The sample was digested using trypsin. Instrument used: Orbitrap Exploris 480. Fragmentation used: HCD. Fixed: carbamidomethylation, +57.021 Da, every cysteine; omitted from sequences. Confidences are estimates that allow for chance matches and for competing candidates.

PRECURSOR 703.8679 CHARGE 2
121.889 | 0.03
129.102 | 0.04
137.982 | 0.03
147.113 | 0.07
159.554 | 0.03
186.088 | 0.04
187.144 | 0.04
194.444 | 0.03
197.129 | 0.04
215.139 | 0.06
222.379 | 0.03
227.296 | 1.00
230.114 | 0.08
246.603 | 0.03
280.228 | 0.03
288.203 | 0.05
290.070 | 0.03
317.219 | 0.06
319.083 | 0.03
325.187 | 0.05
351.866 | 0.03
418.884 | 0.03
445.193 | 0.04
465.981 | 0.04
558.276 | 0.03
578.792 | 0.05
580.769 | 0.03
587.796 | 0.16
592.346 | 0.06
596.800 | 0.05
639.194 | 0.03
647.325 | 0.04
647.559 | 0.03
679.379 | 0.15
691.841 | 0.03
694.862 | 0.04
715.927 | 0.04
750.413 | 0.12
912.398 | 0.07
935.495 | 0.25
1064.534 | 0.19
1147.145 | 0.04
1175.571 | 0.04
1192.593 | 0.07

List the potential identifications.
LTQEGQASFQGLK (99%)

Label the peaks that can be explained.
y1-H2O (129.102), y1 (147.113), internal GQ (186.088), a2 (187.144), b2-H2O (197.129), b2 (215.139), internal TQ (230.114), y3 (317.219), b3-H2O (325.187), y11-H2O²⁺ (587.796), y5 (592.346), y11²⁺ (596.800), y12²⁺ (647.325), y6 (679.379), p-H2O²⁺ (694.862), y7 (750.413), y9 (935.495), y10 (1064.534), y11-NH3 (1175.571), y11 (1192.593)